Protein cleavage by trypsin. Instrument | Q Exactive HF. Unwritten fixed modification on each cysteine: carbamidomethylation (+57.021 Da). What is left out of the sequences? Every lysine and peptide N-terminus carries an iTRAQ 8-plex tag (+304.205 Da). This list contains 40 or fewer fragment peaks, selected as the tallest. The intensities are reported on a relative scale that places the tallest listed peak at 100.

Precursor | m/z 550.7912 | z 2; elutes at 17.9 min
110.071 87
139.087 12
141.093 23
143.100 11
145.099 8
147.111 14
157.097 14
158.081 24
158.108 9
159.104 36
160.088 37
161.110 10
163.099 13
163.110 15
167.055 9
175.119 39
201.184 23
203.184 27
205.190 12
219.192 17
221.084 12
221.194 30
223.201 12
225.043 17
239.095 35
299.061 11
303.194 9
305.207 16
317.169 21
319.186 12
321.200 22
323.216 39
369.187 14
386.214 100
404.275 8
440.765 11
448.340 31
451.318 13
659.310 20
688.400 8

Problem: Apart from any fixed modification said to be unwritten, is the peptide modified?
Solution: None.

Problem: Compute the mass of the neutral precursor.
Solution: 1099.568 Da, found by subtracting 1.00728 from the m/z and multiplying the difference by 2.

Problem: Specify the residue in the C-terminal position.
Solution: Arginine (R)

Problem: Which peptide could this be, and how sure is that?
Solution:
1) HGTDPNR	good

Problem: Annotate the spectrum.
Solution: 110.071 Imm-H; 175.119 y1; 369.187 y3-NH3; 386.214 y3; 659.310 y6

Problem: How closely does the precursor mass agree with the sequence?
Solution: Error in ppm: +0.1 (calculated m/z 550.7911).